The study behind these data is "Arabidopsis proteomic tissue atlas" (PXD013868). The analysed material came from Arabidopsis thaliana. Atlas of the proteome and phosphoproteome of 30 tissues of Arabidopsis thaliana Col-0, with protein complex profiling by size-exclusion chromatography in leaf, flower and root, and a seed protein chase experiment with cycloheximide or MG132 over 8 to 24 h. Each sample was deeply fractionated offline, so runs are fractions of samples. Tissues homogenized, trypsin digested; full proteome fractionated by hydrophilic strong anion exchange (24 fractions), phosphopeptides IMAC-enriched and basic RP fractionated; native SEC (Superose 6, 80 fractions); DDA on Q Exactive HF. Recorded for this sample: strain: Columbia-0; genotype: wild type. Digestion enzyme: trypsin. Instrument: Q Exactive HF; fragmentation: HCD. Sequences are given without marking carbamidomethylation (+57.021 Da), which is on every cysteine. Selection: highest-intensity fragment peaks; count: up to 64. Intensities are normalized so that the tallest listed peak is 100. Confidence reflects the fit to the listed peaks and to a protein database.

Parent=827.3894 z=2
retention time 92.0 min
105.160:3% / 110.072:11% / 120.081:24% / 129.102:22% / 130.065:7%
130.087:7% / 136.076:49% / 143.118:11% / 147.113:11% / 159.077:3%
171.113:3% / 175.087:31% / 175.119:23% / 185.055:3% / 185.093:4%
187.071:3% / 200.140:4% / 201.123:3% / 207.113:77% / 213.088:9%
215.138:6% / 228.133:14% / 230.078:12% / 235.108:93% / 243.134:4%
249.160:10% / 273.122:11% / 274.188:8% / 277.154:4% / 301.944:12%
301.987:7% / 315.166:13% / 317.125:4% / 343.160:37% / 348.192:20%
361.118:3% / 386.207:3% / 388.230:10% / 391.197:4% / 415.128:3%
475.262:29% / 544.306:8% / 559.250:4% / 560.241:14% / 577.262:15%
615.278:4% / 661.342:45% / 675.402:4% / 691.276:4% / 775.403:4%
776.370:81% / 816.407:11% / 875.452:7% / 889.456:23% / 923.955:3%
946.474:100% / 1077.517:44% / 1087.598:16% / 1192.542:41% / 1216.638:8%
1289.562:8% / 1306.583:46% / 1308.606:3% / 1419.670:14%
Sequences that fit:
#1 AYLNDMGIDWSNVR (99%)
Molecular formula: C72H108N20O23S
Monoisotopic mass: 1652.7617 Da
Precursor mass error: +1.5 ppm
Share of listed intensity explained: 75%
Bond coverage: 12 of 13
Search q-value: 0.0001
Precursor neutral mass: 1652.764 Da
Stretches of unproven order: A1-Y2
Peak annotations: immonium Y 136.076; internal-GI-CO 143.118; internal-GI 171.113; y1 175.119; internal-LN-CO 200.140; a2 207.113; internal-LN 228.133; internal-ND 230.078; b2 235.108; internal-YL-CO 249.160; y2 274.188; internal-YL 277.154; internal-LND 343.160; b3 348.192; internal-NDM 361.118; y3 388.230; internal-YLN 391.197; y4 475.262; b5-H2O 559.250; b5-NH3 560.241; b5 577.262; y5 661.342; b6-NH3 691.276; y6 776.370; y7 889.456; y8 946.474; y9 1077.517; y10 1192.542; y11-NH3 1289.562; y11 1306.583; y12 1419.670